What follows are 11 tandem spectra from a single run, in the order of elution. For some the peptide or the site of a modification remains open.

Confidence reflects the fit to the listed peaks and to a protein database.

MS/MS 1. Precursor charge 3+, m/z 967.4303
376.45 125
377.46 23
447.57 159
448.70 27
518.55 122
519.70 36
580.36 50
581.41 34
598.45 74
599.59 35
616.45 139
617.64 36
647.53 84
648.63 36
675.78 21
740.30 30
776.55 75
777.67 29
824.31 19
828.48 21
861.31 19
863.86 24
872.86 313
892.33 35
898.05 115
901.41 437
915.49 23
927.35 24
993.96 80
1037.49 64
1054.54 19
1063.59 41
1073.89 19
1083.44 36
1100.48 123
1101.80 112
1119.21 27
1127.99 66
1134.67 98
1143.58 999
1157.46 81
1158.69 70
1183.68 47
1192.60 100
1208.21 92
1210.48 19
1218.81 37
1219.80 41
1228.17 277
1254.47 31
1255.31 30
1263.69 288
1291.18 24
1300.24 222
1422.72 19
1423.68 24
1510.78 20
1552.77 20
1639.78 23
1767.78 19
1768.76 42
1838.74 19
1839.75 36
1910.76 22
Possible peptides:
- NSTPSEPDSGQGPPAEEEEGEEEAAK[TMT6plex] (confidence 0.99)
Peak annotations:
376.45 125 y1+
377.46 23 y1+ iso1
447.57 159 y2+
448.70 27 y2+ iso1
518.55 122 y3+
519.70 36 y3+ iso1
580.36 50 n/a
581.41 34 n/a
598.45 74 b6-H2O+
599.59 35 b6-H2O+ iso1
616.45 139 b6+
617.64 36 b6+ iso1
647.53 84 y4+
648.63 36 y4+ iso1
675.78 21 n/a
740.30 30 n/a
776.55 75 n/a
777.67 29 n/a
824.31 19 n/a
828.48 21 b8+
861.31 19 n/a
863.86 24 n/a
872.86 313 y14++
892.33 35 n/a
898.05 115 n/a
901.41 437 y15++
915.49 23 b9+
927.35 24 n/a
993.96 80 n/a
1037.49 64 n/a
1054.54 19 n/a
1063.59 41 n/a
1073.89 19 n/a
1083.44 36 b11-NH3+
1100.48 123 b11+
1101.80 112 n/a
1119.21 27 n/a
1127.99 66 n/a
1134.67 98 n/a
1143.58 999 n/a
1157.46 81 b12+
1158.69 70 n/a
1183.68 47 n/a
1192.60 100 n/a
1208.21 92 n/a
1210.48 19 n/a
1218.81 37 b24-H2O++
1219.80 41 n/a
1228.17 277 n/a
1254.47 31 n/a
1255.31 30 n/a
1263.69 288 n/a
1291.18 24 n/a
1300.24 222 n/a
1422.72 19 b15+
1423.68 24 n/a
1510.78 20 n/a
1552.77 20 n/a
1639.78 23 n/a
1767.78 19 n/a
1768.76 42 n/a
1838.74 19 n/a
1839.75 36 n/a
1910.76 22 n/a

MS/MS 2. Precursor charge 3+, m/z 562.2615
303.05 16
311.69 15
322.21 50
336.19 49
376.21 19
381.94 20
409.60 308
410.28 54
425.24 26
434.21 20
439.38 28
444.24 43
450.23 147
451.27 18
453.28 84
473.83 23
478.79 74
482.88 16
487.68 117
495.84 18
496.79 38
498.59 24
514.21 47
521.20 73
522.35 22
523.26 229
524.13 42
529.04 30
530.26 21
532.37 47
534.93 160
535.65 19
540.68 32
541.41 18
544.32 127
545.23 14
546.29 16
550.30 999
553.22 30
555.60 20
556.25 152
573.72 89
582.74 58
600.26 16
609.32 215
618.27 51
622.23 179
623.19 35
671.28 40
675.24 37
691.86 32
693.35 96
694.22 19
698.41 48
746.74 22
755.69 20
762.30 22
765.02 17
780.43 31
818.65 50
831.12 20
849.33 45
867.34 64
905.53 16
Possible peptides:
- [TMT6plex]-M[Dioxidation]MFM[Oxidation]SSATAFQR (confidence 0.50)
- [TMT6plex]-MM[Dioxidation]FM[Oxidation]SSATAFQR (confidence 0.40)
- other (confidence 0.10)
These differ only in where the modification sits.
Peak annotations, assuming the first:
303.05 16 n/a
311.69 15 n/a
322.21 50 n/a
336.19 49 n/a
376.21 19 n/a
381.94 20 n/a
409.60 308 b4++
410.28 54 n/a
425.24 26 n/a
434.21 20 y8++
439.38 28 n/a
444.24 43 n/a
450.23 147 y3+
451.27 18 y3+ iso1
453.28 84 b5++
473.83 23 n/a
478.79 74 n/a
482.88 16 n/a
487.68 117 b6-H2O++
495.84 18 n/a
496.79 38 n/a
498.59 24 n/a
514.21 47 n/a
521.20 73 y4+
522.35 22 y4+ iso1
523.26 229 b7-H2O++
524.13 42 n/a
529.04 30 n/a
530.26 21 n/a
532.37 47 n/a
534.93 160 n/a
535.65 19 n/a
540.68 32 n/a
541.41 18 n/a
544.32 127 n/a
545.23 14 n/a
546.29 16 n/a
550.30 999 n/a
553.22 30 n/a
555.60 20 n/a
556.25 152 p-H2O+++
573.72 89 b8-H2O++
582.74 58 b8++
600.26 16 n/a
609.32 215 b9-H2O++
618.27 51 b9++
622.23 179 y5+
623.19 35 y5+ iso1
671.28 40 b3+
675.24 37 n/a
691.86 32 n/a
693.35 96 y6+
694.22 19 y6+ iso1
698.41 48 n/a
746.74 22 n/a
755.69 20 n/a
762.30 22 n/a
765.02 17 n/a
780.43 31 y7+
818.65 50 n/a
831.12 20 n/a
849.33 45 n/a
867.34 64 y8+
905.53 16 n/a

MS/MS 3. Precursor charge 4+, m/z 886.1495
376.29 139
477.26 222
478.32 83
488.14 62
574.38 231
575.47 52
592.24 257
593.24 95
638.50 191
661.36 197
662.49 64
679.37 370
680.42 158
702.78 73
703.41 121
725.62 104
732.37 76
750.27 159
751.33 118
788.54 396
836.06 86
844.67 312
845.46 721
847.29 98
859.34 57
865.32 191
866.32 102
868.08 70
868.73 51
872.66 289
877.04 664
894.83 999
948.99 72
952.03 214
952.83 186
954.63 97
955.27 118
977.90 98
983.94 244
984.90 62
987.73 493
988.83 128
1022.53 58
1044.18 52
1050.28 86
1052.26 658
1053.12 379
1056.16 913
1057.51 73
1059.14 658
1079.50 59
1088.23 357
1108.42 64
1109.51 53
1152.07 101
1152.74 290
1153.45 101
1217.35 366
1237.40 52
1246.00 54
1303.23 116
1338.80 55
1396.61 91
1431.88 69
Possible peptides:
- [TMT6plex]-EEERDEEEEGNIVDAEAEEGDADASDTK[TMT6plex] selected as M+2 (confidence 0.75)
- [TMT6plex]-EEERDEEEEGN[Deamidated]IVDAEAEEGDADASDTK[TMT6plex] selected as M+1 (confidence 0.25)
The 1 Da shift has two readings: isotope or deamidation.
Peak annotations, assuming the first:
376.29 139 y1+
477.26 222 y2+
478.32 83 y2+ iso1
488.14 62 b2+
574.38 231 n/a
575.47 52 n/a
592.24 257 y3+
593.24 95 y3+ iso1
638.50 191 b8++
661.36 197 y4-H2O+
662.49 64 y4-H2O+ iso1
679.37 370 y4+
680.42 158 y4+ iso1
702.78 73 b9++
703.41 121 n/a
725.62 104 n/a
732.37 76 y5-H2O+
750.27 159 y5+
751.33 118 n/a
788.54 396 b11++
836.06 86 n/a
844.67 312 b12++
845.46 721 n/a
847.29 98 y6-H2O+
859.34 57 n/a
865.32 191 y6+
866.32 102 y6+ iso1
868.08 70 n/a
868.73 51 n/a
872.66 289 n/a
877.04 664 y15++
894.83 999 b13++
948.99 72 n/a
952.03 214 b14++
952.83 186 n/a
954.63 97 n/a
955.27 118 n/a
977.90 98 n/a
983.94 244 n/a
984.90 62 n/a
987.73 493 b15++
988.83 128 n/a
1022.53 58 n/a
1044.18 52 n/a
1050.28 86 n/a
1052.26 658 b16++
1053.12 379 n/a
1056.16 913 n/a
1057.51 73 n/a
1059.14 658 n/a
1079.50 59 n/a
1088.23 357 n/a
1108.42 64 y9+
1109.51 53 y9+ iso1
1152.07 101 b18++
1152.74 290 n/a
1153.45 101 n/a
1217.35 366 n/a
1237.40 52 y10+
1246.00 54 n/a
1303.23 116 n/a
1338.80 55 n/a
1396.61 91 n/a
1431.88 69 n/a

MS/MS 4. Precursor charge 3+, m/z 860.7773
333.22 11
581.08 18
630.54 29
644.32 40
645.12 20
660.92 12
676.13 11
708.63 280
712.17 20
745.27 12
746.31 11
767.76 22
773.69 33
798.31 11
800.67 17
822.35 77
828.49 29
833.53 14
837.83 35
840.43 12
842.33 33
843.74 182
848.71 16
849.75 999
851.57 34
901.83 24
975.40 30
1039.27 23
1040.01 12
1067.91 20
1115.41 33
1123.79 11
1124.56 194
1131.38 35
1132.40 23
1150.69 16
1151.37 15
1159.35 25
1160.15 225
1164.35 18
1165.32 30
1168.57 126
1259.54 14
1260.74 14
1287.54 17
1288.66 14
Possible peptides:
- [TMT6plex]-WEEVMANAQETGNLVMDVRR selected as M+3 (confidence 0.50)
- other (confidence 0.50)
Peak annotations:
333.22 11 n/a
581.08 18 n/a
630.54 29 n/a
644.32 40 n/a
645.12 20 n/a
660.92 12 n/a
676.13 11 n/a
708.63 280 n/a
712.17 20 n/a
745.27 12 n/a
746.31 11 n/a
767.76 22 n/a
773.69 33 n/a
798.31 11 n/a
800.67 17 n/a
822.35 77 n/a
828.49 29 n/a
833.53 14 n/a
837.83 35 y15++
840.43 12 n/a
842.33 33 n/a
843.74 182 n/a
848.71 16 n/a
849.75 999 n/a
851.57 34 n/a
901.83 24 b14++
975.40 30 b6+
1039.27 23 n/a
1040.01 12 n/a
1067.91 20 n/a
1115.41 33 n/a
1123.79 11 n/a
1124.56 194 n/a
1131.38 35 n/a
1132.40 23 n/a
1150.69 16 n/a
1151.37 15 n/a
1159.35 25 n/a
1160.15 225 b8+ or y10+
1164.35 18 n/a
1165.32 30 n/a
1168.57 126 n/a
1259.54 14 n/a
1260.74 14 n/a
1287.54 17 n/a
1288.66 14 n/a

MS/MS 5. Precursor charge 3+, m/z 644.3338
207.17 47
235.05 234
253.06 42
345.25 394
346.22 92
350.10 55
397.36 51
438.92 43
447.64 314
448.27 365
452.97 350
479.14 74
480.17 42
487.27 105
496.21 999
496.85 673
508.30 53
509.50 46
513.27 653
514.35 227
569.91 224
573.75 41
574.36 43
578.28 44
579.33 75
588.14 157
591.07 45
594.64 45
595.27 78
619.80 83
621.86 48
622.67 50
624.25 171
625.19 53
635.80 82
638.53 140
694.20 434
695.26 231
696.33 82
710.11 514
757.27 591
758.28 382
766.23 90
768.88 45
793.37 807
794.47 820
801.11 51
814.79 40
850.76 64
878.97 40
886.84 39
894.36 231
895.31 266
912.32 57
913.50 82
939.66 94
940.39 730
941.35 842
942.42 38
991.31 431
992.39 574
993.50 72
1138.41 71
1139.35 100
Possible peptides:
- [TMT6plex]-N[Deamidated]YSVVFPHDEPLAGR (confidence 0.98)
Peak annotations:
207.17 47 n/a
235.05 234 n/a
253.06 42 n/a
345.25 394 b1+
346.22 92 n/a
350.10 55 n/a
397.36 51 n/a
438.92 43 n/a
447.64 314 y8++
448.27 365 n/a
452.97 350 n/a
479.14 74 n/a
480.17 42 n/a
487.27 105 y9-H2O++
496.21 999 y9++
496.85 673 n/a
508.30 53 b2+
509.50 46 n/a
513.27 653 y5+
514.35 227 y5+ iso1
569.91 224 y10++
573.75 41 n/a
574.36 43 n/a
578.28 44 n/a
579.33 75 n/a
588.14 157 b8++
591.07 45 n/a
594.64 45 n/a
595.27 78 b3+
619.80 83 y11++
621.86 48 n/a
622.67 50 n/a
624.25 171 y6-H2O+
625.19 53 y6-H2O+ iso1
635.80 82 n/a
638.53 140 p-H2O+++
694.20 434 b4+
695.26 231 b4+ iso1
696.33 82 n/a
710.11 514 b10++
757.27 591 y7+
758.28 382 n/a
766.23 90 n/a
768.88 45 n/a
793.37 807 b5+
794.47 820 n/a
801.11 51 n/a
814.79 40 b12++
850.76 64 n/a
878.97 40 b14++
886.84 39 n/a
894.36 231 y8+
895.31 266 n/a
912.32 57 n/a
913.50 82 n/a
939.66 94 n/a
940.39 730 b6+
941.35 842 n/a
942.42 38 n/a
991.31 431 y9+
992.39 574 n/a
993.50 72 n/a
1138.41 71 y10+
1139.35 100 n/a

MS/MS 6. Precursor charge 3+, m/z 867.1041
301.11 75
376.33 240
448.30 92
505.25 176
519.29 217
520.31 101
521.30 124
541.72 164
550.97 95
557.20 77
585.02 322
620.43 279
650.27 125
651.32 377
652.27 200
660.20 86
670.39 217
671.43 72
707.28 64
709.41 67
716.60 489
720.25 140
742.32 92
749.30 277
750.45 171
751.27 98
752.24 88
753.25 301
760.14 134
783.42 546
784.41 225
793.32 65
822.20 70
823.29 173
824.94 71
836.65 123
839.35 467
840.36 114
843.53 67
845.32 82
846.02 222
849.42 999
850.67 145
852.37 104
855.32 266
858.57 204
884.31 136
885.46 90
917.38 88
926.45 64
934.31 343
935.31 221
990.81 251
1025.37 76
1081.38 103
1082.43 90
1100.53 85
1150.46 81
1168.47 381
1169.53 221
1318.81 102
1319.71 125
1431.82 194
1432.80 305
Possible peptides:
- [TMT6plex]-GGNVLITDTW[Dioxidation]ISM[Oxidation]GQEDEK[TMT6plex] (confidence 0.90)
Peak annotations:
301.11 75 n/a
376.33 240 y1+
448.30 92 n/a
505.25 176 y2+
519.29 217 n/a
520.31 101 n/a
521.30 124 n/a
541.72 164 b9-H2O++ or y7++
550.97 95 b9++
557.20 77 b4+
585.02 322 y8++
620.43 279 y3+
650.27 125 n/a
651.32 377 n/a
652.27 200 n/a
660.20 86 n/a
670.39 217 b5+
671.43 72 b5+ iso1
707.28 64 b11-H2O++
709.41 67 n/a
716.60 489 b11++
720.25 140 n/a
742.32 92 n/a
749.30 277 y4+
750.45 171 n/a
751.27 98 n/a
752.24 88 n/a
753.25 301 n/a
760.14 134 b12++
783.42 546 b6+
784.41 225 b6+ iso1
793.32 65 n/a
822.20 70 n/a
823.29 173 n/a
824.94 71 n/a
836.65 123 n/a
839.35 467 n/a
840.36 114 n/a
843.53 67 n/a
845.32 82 n/a
846.02 222 n/a
849.42 999 y12-H2O++
850.67 145 n/a
852.37 104 n/a
855.32 266 n/a
858.57 204 y12++
884.31 136 n/a
885.46 90 n/a
917.38 88 n/a
926.45 64 b15++
934.31 343 y6+
935.31 221 y6+ iso1
990.81 251 n/a
1025.37 76 n/a
1081.38 103 y7+
1082.43 90 y7+ iso1
1100.53 85 b9+
1150.46 81 y8-H2O+
1168.47 381 y8+
1169.53 221 y8+ iso1
1318.81 102 n/a
1319.71 125 n/a
1431.82 194 b11+
1432.80 305 n/a

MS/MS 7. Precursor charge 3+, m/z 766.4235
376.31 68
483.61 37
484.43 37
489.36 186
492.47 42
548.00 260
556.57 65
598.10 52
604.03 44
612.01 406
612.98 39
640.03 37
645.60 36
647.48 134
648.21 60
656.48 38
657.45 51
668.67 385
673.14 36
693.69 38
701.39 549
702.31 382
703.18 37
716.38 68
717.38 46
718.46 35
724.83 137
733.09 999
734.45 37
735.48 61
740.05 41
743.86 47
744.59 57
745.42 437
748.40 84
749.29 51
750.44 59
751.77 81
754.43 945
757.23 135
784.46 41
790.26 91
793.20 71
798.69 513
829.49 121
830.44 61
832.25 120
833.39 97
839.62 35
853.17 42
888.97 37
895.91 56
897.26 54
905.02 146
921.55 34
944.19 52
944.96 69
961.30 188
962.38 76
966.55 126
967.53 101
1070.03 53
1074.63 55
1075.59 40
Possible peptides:
- [TMT6plex]-LMNQIHQQLEMPDLK[TMT6plex] selected as M+1 (confidence 0.95)
Peak annotations:
376.31 68 y1+
483.61 37 n/a
484.43 37 n/a
489.36 186 y2+
492.47 42 n/a
548.00 260 b7++
556.57 65 n/a
598.10 52 n/a
604.03 44 n/a
612.01 406 b8++
612.98 39 n/a
640.03 37 n/a
645.60 36 n/a
647.48 134 n/a
648.21 60 n/a
656.48 38 n/a
657.45 51 n/a
668.67 385 b9++
673.14 36 n/a
693.69 38 n/a
701.39 549 y4+
702.31 382 n/a
703.18 37 n/a
716.38 68 b4+
717.38 46 n/a
718.46 35 n/a
724.83 137 n/a
733.09 999 b10++
734.45 37 y10++
735.48 61 n/a
740.05 41 n/a
743.86 47 n/a
744.59 57 n/a
745.42 437 n/a
748.40 84 n/a
749.29 51 n/a
750.44 59 n/a
751.77 81 n/a
754.43 945 n/a
757.23 135 n/a
784.46 41 n/a
790.26 91 n/a
793.20 71 n/a
798.69 513 b11++
829.49 121 b5+
830.44 61 b5+ iso1
832.25 120 n/a
833.39 97 n/a
839.62 35 n/a
853.17 42 n/a
888.97 37 n/a
895.91 56 n/a
897.26 54 n/a
905.02 146 n/a
921.55 34 n/a
944.19 52 n/a
944.96 69 n/a
961.30 188 b14++
962.38 76 n/a
966.55 126 b6+
967.53 101 n/a
1070.03 53 n/a
1074.63 55 y7+
1075.59 40 y7+ iso1

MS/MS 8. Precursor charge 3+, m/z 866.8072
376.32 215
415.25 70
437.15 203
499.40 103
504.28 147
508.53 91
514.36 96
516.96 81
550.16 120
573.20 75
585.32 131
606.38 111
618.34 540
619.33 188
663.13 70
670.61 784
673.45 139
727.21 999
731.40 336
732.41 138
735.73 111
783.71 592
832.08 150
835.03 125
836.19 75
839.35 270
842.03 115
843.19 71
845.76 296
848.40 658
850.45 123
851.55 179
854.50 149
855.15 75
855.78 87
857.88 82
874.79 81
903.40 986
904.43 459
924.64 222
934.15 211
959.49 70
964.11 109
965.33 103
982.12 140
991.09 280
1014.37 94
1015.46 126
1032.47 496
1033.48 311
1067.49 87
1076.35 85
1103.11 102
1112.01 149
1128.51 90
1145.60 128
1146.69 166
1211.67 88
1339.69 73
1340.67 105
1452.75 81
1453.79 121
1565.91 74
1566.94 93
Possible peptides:
- [TMT6plex]-GQVASC[Carbamidomethyl]APPLEILN[Deamidated]GEINGAK[TMT6plex] selected as M+1 (confidence 0.80)
- [TMT6plex]-GQVASC[Carbamidomethyl]APPLEILNGEIN[Deamidated]GAK[TMT6plex] selected as M+1 (confidence 0.10)
Peak annotations, assuming the first:
376.32 215 y1+
415.25 70 b2+
437.15 203 n/a
499.40 103 n/a
504.28 147 y3+
508.53 91 n/a
514.36 96 b3+
516.96 81 y8++
550.16 120 n/a
573.20 75 y9++
585.32 131 b4+
606.38 111 n/a
618.34 540 y4+
619.33 188 y4+ iso1
663.13 70 n/a
670.61 784 b11++
673.45 139 n/a
727.21 999 b12++
731.40 336 y5+
732.41 138 y5+ iso1
735.73 111 n/a
783.71 592 b13++
832.08 150 b14-H2O++
835.03 125 n/a
836.19 75 n/a
839.35 270 n/a
842.03 115 n/a
843.19 71 n/a
845.76 296 n/a
848.40 658 y14++
850.45 123 n/a
851.55 179 n/a
854.50 149 n/a
855.15 75 n/a
855.78 87 n/a
857.88 82 n/a
874.79 81 n/a
903.40 986 b7+
904.43 459 b7+ iso1
924.64 222 n/a
934.15 211 b16++
959.49 70 n/a
964.11 109 n/a
965.33 103 n/a
982.12 140 n/a
991.09 280 n/a
1014.37 94 n/a
1015.46 126 y8-NH3+
1032.47 496 y8+
1033.48 311 y8+ iso1
1067.49 87 n/a
1076.35 85 b19++
1103.11 102 n/a
1112.01 149 b20++
1128.51 90 n/a
1145.60 128 y9+
1146.69 166 n/a
1211.67 88 n/a
1339.69 73 b11+
1340.67 105 n/a
1452.75 81 b12+
1453.79 121 n/a
1565.91 74 b13+
1566.94 93 n/a

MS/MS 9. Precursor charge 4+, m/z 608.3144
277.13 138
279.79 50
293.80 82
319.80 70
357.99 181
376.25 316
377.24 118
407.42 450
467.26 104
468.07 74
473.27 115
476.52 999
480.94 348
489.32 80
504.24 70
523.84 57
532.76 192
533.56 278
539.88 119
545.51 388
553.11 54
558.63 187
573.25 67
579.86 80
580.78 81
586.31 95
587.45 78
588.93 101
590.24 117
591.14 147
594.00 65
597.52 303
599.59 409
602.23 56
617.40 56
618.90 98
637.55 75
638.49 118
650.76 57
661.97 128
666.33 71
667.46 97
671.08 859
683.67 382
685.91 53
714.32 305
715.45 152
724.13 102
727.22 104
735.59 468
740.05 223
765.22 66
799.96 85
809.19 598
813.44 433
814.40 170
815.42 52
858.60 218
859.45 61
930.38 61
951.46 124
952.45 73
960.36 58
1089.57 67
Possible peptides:
- [TMT6plex]-ENIQVFEFELPSEDM[Oxidation]K[TMT6plex] selected as M+1 (confidence 0.99)
Peak annotations:
277.13 138 n/a
279.79 50 n/a
293.80 82 b3++
319.80 70 y3++
357.99 181 n/a
376.25 316 y1+
377.24 118 n/a
407.42 450 b5++
467.26 104 n/a
468.07 74 n/a
473.27 115 b2+
476.52 999 y6++
480.94 348 b6++
489.32 80 n/a
504.24 70 n/a
523.84 57 n/a
532.76 192 y7++
533.56 278 n/a
539.88 119 n/a
545.51 388 b7++
553.11 54 n/a
558.63 187 n/a
573.25 67 n/a
579.86 80 n/a
580.78 81 n/a
586.31 95 b3+
587.45 78 n/a
588.93 101 n/a
590.24 117 n/a
591.14 147 n/a
594.00 65 n/a
597.52 303 y8++
599.59 409 n/a
602.23 56 n/a
617.40 56 n/a
618.90 98 b8++
637.55 75 n/a
638.49 118 y3+
650.76 57 n/a
661.97 128 y9-H2O++
666.33 71 n/a
667.46 97 n/a
671.08 859 y9++
683.67 382 b9++
685.91 53 n/a
714.32 305 b4+
715.45 152 b4+ iso1
724.13 102 n/a
727.22 104 n/a
735.59 468 y10++
740.05 223 b10++
765.22 66 n/a
799.96 85 y11-H2O++
809.19 598 y11++
813.44 433 b5+
814.40 170 b5+ iso1
815.42 52 n/a
858.60 218 y12++
859.45 61 n/a
930.38 61 n/a
951.46 124 y6+
952.45 73 y6+ iso1
960.36 58 b6+
1089.57 67 b7+

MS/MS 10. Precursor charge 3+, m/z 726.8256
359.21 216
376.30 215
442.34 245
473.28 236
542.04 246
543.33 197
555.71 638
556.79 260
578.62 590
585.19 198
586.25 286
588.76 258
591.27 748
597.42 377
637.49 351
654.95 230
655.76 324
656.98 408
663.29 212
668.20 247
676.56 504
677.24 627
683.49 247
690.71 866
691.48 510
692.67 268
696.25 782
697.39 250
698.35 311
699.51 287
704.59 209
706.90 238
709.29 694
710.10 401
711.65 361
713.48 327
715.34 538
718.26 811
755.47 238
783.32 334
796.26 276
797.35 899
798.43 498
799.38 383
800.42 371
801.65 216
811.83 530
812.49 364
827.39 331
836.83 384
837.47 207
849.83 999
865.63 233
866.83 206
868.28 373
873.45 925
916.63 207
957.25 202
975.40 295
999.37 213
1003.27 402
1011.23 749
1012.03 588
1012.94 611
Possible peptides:
- [TMT6plex]-ELLLQPVK[TMT6plex]PIVLK[TMT6plex] selected as M+1 (confidence 0.95)
Peak annotations:
359.21 216 b1+
376.30 215 y1+
442.34 245 n/a
473.28 236 n/a
542.04 246 n/a
543.33 197 n/a
555.71 638 n/a
556.79 260 n/a
578.62 590 y6++
585.19 198 b3+
586.25 286 n/a
588.76 258 n/a
591.27 748 n/a
597.42 377 n/a
637.49 351 n/a
654.95 230 n/a
655.76 324 n/a
656.98 408 n/a
663.29 212 n/a
668.20 247 n/a
676.56 504 y8++
677.24 627 n/a
683.49 247 y4-H2O+
690.71 866 b8++
691.48 510 n/a
692.67 268 n/a
696.25 782 n/a
697.39 250 n/a
698.35 311 b4+
699.51 287 n/a
704.59 209 n/a
706.90 238 n/a
709.29 694 n/a
710.10 401 n/a
711.65 361 n/a
713.48 327 n/a
715.34 538 n/a
718.26 811 n/a
755.47 238 n/a
783.32 334 n/a
796.26 276 n/a
797.35 899 y10++
798.43 498 n/a
799.38 383 n/a
800.42 371 n/a
801.65 216 n/a
811.83 530 n/a
812.49 364 n/a
827.39 331 n/a
836.83 384 n/a
837.47 207 n/a
849.83 999 n/a
865.63 233 n/a
866.83 206 n/a
868.28 373 n/a
873.45 925 n/a
916.63 207 n/a
957.25 202 n/a
975.40 295 n/a
999.37 213 n/a
1003.27 402 n/a
1011.23 749 n/a
1012.03 588 n/a
1012.94 611 n/a

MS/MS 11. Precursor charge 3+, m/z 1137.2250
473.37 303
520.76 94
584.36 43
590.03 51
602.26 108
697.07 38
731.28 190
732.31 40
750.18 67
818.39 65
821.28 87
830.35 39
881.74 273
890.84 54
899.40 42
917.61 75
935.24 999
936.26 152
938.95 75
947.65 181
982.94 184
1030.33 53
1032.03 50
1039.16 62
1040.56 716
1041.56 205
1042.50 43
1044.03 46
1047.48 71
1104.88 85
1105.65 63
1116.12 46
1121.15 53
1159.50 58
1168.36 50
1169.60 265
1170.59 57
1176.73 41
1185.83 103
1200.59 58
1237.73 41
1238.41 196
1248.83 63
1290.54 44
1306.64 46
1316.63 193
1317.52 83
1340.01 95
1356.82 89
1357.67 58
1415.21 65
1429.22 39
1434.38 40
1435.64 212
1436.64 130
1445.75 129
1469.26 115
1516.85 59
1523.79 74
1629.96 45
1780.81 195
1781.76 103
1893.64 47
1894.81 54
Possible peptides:
- [TMT6plex]-C[Carbamidomethyl]C[Carbamidomethyl]AEANPPAC[Carbamidomethyl]YGTVLAEFQ[Deamidated]PLVEEPK[TMT6plex] (confidence 0.99)
Peak annotations:
473.37 303 y2+
520.76 94 y7++
584.36 43 y3-H2O+
590.03 51 n/a
602.26 108 y3+
697.07 38 n/a
731.28 190 y4+
732.31 40 n/a
750.18 67 b4+
818.39 65 n/a
821.28 87 b5+
830.35 39 y5+
881.74 273 b14-H2O++
890.84 54 b14++
899.40 42 n/a
917.61 75 n/a
935.24 999 b6+
936.26 152 b6+ iso1
938.95 75 n/a
947.65 181 b15++
982.94 184 b16++
1030.33 53 n/a
1032.03 50 n/a
1039.16 62 n/a
1040.56 716 y7+
1041.56 205 y7+ iso1
1042.50 43 n/a
1044.03 46 n/a
1047.48 71 b17++
1104.88 85 n/a
1105.65 63 n/a
1116.12 46 n/a
1121.15 53 b18++
1159.50 58 n/a
1168.36 50 n/a
1169.60 265 y8+
1170.59 57 y8+ iso1
1176.73 41 n/a
1185.83 103 b19++
1200.59 58 b9+
1237.73 41 n/a
1238.41 196 y20++
1248.83 63 n/a
1290.54 44 b21++
1306.64 46 n/a
1316.63 193 y9+
1317.52 83 y9+ iso1
1340.01 95 b22++
1356.82 89 n/a
1357.67 58 n/a
1415.21 65 n/a
1429.22 39 n/a
1434.38 40 n/a
1435.64 212 n/a
1436.64 130 n/a
1445.75 129 y10+
1469.26 115 b24++
1516.85 59 y11+
1523.79 74 n/a
1629.96 45 y12+
1780.81 195 b14+
1781.76 103 b14+ iso1
1893.64 47 b15+
1894.81 54 b15+ iso1

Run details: The sample was prepared from Mus musculus. Liver proteomes from male and female mice of 58 Collaborative Cross inbred strains were profiled to study genetic and sex regulation of protein abundance and map protein QTLs. Samples were multiplexed in twelve TMT11plex sets with a pooled reference channel, each fractionated before LC-MS/MS. Conditions of this sample: material: liver; strain: Collaborative Cross inbred strains (mixed); mixed: 10 Collaborative Cross mice of both sexes plus pooled reference channel. Digestion: trypsin. For these measurements the instrument was Orbitrap Fusion Lumos and fragmentation was done by CID. Fragment m/z values are accurate only to about 0.5.